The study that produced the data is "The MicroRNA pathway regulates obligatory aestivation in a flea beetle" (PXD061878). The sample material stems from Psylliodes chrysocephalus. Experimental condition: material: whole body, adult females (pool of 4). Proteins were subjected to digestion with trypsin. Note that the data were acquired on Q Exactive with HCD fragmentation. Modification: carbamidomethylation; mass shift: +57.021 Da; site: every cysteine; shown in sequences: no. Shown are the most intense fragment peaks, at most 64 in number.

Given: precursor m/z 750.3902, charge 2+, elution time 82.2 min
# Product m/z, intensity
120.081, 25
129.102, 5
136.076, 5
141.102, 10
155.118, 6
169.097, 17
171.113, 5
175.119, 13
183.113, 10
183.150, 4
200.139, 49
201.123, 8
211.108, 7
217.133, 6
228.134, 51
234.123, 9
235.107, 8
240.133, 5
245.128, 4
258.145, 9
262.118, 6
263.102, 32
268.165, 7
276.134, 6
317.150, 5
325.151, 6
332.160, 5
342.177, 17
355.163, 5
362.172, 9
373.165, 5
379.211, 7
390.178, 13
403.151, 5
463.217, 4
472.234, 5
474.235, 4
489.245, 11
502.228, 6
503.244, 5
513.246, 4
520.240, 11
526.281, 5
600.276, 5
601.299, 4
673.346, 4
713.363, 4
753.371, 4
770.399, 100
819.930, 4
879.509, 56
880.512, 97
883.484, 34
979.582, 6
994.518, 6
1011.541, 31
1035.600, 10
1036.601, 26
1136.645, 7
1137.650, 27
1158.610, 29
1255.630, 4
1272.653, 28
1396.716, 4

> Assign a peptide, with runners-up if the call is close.
* NLNFQLPFFGFR | 0.99

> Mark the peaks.
m/z 770.399: y6
m/z 228.134: b2
m/z 200.139: a2
m/z 883.484: y7
m/z 1011.541: y8
m/z 1158.610: y9
m/z 1272.653: y10
m/z 120.081: imm. F
m/z 342.177: b3
m/z 175.119: y1
m/z 390.178: NFQ internal
m/z 489.245: b4
m/z 234.123: NF-CO internal
m/z 379.211: y3
m/z 211.108: b2-NH3
m/z 262.118: NF internal
m/z 994.518: y8-NH3
m/z 325.151: b3-NH3
m/z 217.133: PF-CO internal
m/z 276.134: FQ internal
m/z 600.276: b5-NH3
m/z 526.281: y4
m/z 1255.630: y10-NH3
m/z 673.346: y5
m/z 753.371: y6-NH3
m/z 245.128: PF internal
m/z 713.363: b6-NH3
Likely interfering peptide: FDVTGVPSFILFR [z=2] - b2 263.102, b3 362.172, b4 463.217, b5 520.240, y7 879.509, y9 1035.600, y10 1136.645